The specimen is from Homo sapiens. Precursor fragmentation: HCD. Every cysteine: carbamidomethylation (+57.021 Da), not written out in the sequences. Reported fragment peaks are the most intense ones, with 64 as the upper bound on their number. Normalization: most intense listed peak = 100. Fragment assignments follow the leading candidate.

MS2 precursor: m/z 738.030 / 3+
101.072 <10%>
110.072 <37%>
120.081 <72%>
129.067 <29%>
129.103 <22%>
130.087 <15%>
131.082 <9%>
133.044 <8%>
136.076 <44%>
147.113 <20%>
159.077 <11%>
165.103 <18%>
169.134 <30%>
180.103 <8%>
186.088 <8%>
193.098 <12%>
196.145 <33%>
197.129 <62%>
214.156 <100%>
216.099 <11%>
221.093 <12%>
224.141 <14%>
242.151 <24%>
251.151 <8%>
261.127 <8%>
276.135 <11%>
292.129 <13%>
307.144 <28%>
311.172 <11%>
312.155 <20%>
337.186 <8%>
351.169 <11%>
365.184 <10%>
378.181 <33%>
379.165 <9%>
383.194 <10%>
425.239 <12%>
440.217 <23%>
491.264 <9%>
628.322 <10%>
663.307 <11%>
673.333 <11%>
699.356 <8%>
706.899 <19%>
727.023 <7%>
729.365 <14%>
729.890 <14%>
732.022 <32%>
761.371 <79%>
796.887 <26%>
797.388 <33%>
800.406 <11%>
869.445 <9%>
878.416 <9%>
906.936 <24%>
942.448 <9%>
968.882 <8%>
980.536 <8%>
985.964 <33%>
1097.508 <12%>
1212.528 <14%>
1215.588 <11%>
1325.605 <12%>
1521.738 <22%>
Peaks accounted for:
147.113	y1
307.144	y2
378.181	y3
491.264	y4
628.322	y5
699.356	y6
800.406	y7
1097.508	y9
1212.528	y10
1325.605	y11
663.307	y11++
1521.738	y13
761.371	y13++
796.887	y14++
878.416	y15++
906.936	y16++
942.448	y17++
985.964	y18++
242.151	b2
129.103	y1-H2O
130.087	y1-NH3
224.141	b2-H2O
311.172	b3-H2O
312.155	b3-NH3
383.194	b4-NH3
440.217	b5-NH3
673.333	b7-H2O
869.445	b9-H2O
101.072	a1
214.156	a2
732.022	parent-H2O+++
129.067	int. AG
131.082	int. SA-CO
159.077	int. SA
169.134	int. PV-CO
193.098	int. GY-CO
197.129	int. PV
216.099	int. SAG
221.093	int. GY
251.151	int. HI
292.129	int. AGY
425.239	int. PVLD
110.072	immonium H
133.044	immonium C(cam)
136.076	immonium Y
797.388	y14++ isotope
Proposed peptide: QISAGYAPVLDCHTAHIACK 99%
Modifications: only the fixed ones
Chemical formula: C95H150N28O29S2
Calculated mass: 2211.0565 Da
Backbone bonds with an ion: 16 of 19
Protein: Elongation factor 1-alpha 1 (EEF1A1, P68104)
Protein positions: 352-371
Species: Homo sapiens
Observed mass: 2211.068 Da
Order not shown by the fragments: Q1-I2, P8-V9, C12-H13